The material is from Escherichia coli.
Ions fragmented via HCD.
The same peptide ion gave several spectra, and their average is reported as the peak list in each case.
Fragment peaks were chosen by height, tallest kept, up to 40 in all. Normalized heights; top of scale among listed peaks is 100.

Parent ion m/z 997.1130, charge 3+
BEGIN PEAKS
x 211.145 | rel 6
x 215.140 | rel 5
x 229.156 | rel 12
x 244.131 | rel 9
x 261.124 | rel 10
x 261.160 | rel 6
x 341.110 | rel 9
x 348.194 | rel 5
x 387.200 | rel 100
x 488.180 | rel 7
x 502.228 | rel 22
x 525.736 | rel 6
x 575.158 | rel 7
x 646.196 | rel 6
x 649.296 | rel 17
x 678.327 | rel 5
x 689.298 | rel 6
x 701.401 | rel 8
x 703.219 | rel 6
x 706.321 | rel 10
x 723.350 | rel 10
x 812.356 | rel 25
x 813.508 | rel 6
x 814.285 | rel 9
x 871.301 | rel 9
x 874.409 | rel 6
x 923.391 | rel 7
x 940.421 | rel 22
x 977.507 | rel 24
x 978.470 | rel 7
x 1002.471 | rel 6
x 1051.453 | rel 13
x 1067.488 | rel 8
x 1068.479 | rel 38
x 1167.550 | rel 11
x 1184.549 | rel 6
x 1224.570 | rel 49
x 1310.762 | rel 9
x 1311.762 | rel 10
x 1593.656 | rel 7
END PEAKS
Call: LFSFNNPAGAC(cam)PTCDGLGVQQYFDPDR
P(correct): 0.90
Competing matches: none found
Mods: carbamidomethylation on C11
Formula: C131H189N35O42S2
Monoisotopic mass: 2988.3171 Da
Organism: Escherichia coli
Peak labels:
261.160  b2
348.194  b3
387.200  y3
502.228  y4
525.736  y8-H2O^2+
649.296  y5
706.321  b6-NH3
723.350  b6
812.356  y6
874.409  b8-NH3
923.391  y7-NH3
940.421  y7
1002.471  b10-NH3
1051.453  y8-NH3
1068.479  y8
1167.550  y9
1224.570  y10